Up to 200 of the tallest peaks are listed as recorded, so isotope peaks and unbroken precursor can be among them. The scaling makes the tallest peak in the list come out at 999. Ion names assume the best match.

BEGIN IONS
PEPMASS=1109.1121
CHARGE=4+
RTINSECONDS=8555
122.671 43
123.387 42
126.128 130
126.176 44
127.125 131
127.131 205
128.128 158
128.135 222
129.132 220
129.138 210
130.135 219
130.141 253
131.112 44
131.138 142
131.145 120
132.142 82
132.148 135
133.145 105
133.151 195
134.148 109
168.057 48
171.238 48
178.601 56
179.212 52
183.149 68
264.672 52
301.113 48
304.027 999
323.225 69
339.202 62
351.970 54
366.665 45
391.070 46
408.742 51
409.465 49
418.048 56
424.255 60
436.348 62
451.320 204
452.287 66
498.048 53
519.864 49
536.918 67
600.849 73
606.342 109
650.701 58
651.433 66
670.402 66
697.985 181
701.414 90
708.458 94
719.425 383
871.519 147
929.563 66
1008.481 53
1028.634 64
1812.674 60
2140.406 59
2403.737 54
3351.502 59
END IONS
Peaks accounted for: y1+ = 451.32, y3+ = 651.43, y4+ = 708.46, y5+ = 871.52, b3+ = 606.34, b4+ = 719.43, b6+ = 929.56, b7+ = 1028.63, b4-H2O+ = 701.41, internal PIQ = 339.20, internal PIVN = 424.26, internal PIQI = 452.29, reporter ion = 126.13, reporter ion = 127.13, reporter ion = 127.13, reporter ion = 128.13, reporter ion = 128.14, reporter ion = 129.13, reporter ion = 129.14, reporter ion = 130.14, reporter ion = 130.14, reporter ion = 131.14, reporter ion = 131.15, reporter ion = 132.14, reporter ion = 132.15, reporter ion = 133.15, reporter ion = 133.15, reporter ion = 134.15
Candidate sequences:
#1 [+304.2071]-EATIPIVNGLSDLYHPIQILADYLTLQEHYGSLK[+304.2071]: weak
Neutral mass: 4432.419 Da

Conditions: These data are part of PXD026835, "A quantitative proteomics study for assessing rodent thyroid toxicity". Taxon: Rattus norvegicus. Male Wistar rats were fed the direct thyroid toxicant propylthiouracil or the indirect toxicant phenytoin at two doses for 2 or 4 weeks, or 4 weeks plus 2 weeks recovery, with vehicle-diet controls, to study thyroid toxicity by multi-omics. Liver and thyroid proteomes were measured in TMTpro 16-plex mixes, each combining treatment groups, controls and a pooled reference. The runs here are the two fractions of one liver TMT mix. Experimental condition: strain: Wistar (RjHan:WI), male; material: liver; fraction: 1. The peptides come from proteins digested with trypsin. Fragmentation was carried out by HCD, with Q Exactive HF as the instrument.